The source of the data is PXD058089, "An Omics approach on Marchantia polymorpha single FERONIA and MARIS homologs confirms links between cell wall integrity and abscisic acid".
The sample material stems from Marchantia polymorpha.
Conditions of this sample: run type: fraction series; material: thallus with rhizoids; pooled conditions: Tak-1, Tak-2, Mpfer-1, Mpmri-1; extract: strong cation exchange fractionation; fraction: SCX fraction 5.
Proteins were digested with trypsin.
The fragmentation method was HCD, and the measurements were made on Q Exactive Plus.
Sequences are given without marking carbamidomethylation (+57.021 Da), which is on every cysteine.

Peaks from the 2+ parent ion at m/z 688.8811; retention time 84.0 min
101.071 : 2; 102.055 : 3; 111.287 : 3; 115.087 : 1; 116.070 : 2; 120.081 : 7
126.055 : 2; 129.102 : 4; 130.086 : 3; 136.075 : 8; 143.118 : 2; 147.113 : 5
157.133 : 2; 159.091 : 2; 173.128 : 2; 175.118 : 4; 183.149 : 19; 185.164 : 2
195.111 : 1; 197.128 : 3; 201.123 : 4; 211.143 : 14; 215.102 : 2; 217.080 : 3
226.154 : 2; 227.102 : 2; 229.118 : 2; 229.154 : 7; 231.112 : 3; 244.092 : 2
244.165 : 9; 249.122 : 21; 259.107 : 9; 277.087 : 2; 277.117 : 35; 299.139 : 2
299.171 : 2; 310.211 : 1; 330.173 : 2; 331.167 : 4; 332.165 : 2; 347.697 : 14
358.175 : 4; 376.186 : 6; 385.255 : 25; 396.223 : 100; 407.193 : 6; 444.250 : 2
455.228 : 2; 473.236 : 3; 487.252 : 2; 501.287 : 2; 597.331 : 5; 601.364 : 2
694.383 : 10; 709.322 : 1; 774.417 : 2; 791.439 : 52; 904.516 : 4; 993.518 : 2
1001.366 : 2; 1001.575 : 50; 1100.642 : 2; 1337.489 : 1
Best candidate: EFVPLPPPDPLR
Reliability: high, 99%
Mass error: -1.7 ppm
Protein match: Amine oxidase (AXG93_1712s1460, A0A176W1A2)
Protein positions: 313-324
Protein's organism: Marchantia polymorpha
Order not shown by the fragments: E1-F2, P8-D9, P10-L11
Identified fragments:
mz,ion
102.055,a(1)
120.081,imm. F
175.118,y(1)
183.149,internal-PL-28
195.111,internal-PP
197.128,internal-VP
211.143,internal-PL
249.122,a(2)
259.107,b(2)-18
277.117,b(2)
310.211,internal-VPL
347.697,y(6)^2
358.175,b(3)-18
376.186,b(3)
385.255,y(3)
396.223,y(7)^2
407.193,internal-PPPD
444.250,y(8)-17^2
455.228,b(4)-18
473.236,b(4)
501.287,y(9)^2
597.331,y(5)
694.383,y(6)
774.417,y(7)-17
791.439,y(7)
904.516,y(8)
1001.575,y(9)
1100.642,y(10)